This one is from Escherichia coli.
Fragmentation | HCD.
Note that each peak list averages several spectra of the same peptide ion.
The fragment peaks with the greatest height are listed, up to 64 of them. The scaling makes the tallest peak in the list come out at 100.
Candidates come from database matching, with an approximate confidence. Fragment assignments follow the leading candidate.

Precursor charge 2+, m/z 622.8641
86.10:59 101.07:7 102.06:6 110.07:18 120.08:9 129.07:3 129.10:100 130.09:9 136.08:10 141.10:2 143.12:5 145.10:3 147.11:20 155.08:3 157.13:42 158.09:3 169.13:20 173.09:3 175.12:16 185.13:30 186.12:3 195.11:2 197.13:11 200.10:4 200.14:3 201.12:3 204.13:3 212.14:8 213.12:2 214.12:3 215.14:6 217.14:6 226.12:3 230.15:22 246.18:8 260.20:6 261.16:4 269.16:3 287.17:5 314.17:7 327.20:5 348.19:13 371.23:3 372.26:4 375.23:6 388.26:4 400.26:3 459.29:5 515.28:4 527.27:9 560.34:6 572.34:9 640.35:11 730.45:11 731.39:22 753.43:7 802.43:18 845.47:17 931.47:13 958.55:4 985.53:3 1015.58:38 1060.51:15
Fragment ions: y1-H2O 129.10 | imm. L/I 86.10 | y10 1015.58 | b2 230.15 | y1 147.11 | y8 845.47 | y7 730.45 | y1-NH3 130.09 | y11^2 572.34 | b2-H2O 212.14 | imm. Q 101.07 | y5 560.34 | y2 260.20 | b3 287.17 | y4 459.29 | y9 958.55 | a4 372.26 | b5 515.28 | y3 388.26 | b3-H2O 269.16 | b10 985.53 | b4 400.26 | y3-NH3 371.23 | b2-NH3 213.12
Candidate peptides: {"TKGIDGLTAQLK": 0.99}
Formula: C54H97N15O18 | Calculated monoisotopic mass: 1243.7136 Da | Bond coverage: 10 of 11 | Species: Escherichia coli | Residues the ladder does not order: G6-L7